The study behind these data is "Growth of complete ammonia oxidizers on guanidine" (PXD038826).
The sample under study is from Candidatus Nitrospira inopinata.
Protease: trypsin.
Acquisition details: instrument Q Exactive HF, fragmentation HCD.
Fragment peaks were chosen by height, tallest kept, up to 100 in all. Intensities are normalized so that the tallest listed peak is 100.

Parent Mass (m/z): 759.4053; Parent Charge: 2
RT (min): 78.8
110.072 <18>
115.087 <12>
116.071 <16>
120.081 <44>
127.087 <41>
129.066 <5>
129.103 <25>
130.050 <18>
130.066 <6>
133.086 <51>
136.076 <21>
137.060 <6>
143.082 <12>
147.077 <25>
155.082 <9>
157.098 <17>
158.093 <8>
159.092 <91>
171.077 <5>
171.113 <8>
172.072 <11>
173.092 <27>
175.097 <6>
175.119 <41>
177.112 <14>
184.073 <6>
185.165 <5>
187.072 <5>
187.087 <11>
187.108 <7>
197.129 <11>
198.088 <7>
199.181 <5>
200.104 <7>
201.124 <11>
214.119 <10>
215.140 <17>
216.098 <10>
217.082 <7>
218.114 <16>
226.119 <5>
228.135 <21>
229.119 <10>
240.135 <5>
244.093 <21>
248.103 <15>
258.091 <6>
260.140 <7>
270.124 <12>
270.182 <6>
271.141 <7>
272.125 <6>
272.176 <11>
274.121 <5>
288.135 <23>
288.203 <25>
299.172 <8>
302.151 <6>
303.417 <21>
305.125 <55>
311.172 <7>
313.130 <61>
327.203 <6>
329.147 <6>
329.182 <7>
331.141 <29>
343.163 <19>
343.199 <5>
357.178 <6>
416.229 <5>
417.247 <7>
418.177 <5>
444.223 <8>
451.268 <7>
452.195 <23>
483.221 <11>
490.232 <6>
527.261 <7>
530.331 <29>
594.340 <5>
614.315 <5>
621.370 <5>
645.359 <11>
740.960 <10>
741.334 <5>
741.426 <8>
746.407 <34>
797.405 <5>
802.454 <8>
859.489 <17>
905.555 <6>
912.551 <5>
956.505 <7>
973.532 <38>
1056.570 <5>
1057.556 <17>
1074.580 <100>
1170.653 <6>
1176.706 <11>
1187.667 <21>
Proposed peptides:
#1 [+43.0058]-TWITNLTDLELR: 85%
PTMs: carbamylation on the N-terminus
Formula: C67H108N18O22
Precursor error: +4.9 ppm
Intensity explained: 38%
Cleavages seen: 10 of 11
Protein match: SWIM-type domain-containing protein (NITINOP_0885, A0A0S4KU10)
Residues: 178-189
Order taken from the database: T1-W2
Fragment assignments:
  158.09 y1-NH3
  159.09 imm W
  175.12 y1
  288.20 y2
  311.17 internal ITN-H2O
  313.13 b2-H2O
  329.18 internal ITN
  331.14 b2
  416.23 a3
  417.25 y3
  444.22 b3
  527.26 b4-H2O
  530.33 y4
  594.34 y10²⁺
  645.36 y5
  746.41 y6
  859.49 y7
  956.51 y8-NH3
  973.53 y8
  1056.57 y9-H2O
  1057.56 y9-NH3
  1074.58 y9
  1187.67 y10